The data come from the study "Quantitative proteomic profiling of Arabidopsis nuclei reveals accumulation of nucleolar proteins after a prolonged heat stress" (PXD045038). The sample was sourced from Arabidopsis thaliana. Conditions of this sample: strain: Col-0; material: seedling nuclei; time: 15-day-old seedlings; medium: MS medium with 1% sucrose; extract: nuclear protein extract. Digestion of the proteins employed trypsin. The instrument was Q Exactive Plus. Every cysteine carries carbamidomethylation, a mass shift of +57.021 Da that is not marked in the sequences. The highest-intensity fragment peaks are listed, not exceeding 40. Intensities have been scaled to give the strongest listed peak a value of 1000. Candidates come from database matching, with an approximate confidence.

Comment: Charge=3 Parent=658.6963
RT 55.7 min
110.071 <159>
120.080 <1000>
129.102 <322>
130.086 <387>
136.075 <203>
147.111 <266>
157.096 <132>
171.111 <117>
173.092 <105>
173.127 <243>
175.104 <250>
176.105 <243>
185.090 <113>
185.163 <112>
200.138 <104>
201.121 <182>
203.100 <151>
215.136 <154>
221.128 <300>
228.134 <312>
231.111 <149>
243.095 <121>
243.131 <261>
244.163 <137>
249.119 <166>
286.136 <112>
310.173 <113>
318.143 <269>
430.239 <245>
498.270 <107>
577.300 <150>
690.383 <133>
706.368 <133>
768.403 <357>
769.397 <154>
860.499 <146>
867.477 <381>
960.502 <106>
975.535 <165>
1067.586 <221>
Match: TTTALAIAHQLFGPELYK, 0.60
Measured neutral mass: 1973.067 Da
Annotated peaks: 110.071 (immonium H), 120.080 (immonium F), 129.102 (y1-18), 130.086 (y1-17), 136.075 (immonium Y), 147.111 (y1), 175.104 (a2), 185.090 (b2-18), 203.100 (b2), 286.136 (b3-18), 310.173 (y2), 706.368 (y6)